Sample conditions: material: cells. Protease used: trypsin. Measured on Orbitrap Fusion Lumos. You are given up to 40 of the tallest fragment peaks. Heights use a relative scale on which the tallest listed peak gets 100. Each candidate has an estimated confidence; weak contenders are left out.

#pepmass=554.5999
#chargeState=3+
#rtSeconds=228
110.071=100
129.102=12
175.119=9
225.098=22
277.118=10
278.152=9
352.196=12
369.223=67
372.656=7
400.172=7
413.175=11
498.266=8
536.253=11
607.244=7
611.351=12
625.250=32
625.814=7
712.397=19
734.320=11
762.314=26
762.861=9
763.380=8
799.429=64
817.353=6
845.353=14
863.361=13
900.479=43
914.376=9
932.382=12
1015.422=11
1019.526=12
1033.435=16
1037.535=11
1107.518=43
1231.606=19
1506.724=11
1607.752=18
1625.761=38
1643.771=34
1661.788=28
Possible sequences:
- HSSTPDHTSTLEPPR	0.99
Mods: none
Elemental formula: C69H108N22O26
Precursor mass error: -1.6 ppm
Matched intensity: 73%
Precursor neutral mass: 1660.778 Da
Annotation:
175.119	y1
369.223	y3
498.266	y4
611.351	y5
712.397	y6
799.429	y7
900.479	y8
1037.535	y9
762.861	y14(2+)
225.098	b2
413.175	b4
625.250	b6
762.314	b7
863.361	b8
352.196	y3-NH3
1019.526	y9-H2O
1231.606	y11-H2O
1506.724	y14-H2O
607.244	b6-H2O
372.656	b7-H2O(2+)
845.353	b8-H2O
932.382	b9-H2O
1033.435	b10-H2O
734.320	a7
1661.788	prec
110.071	H immonium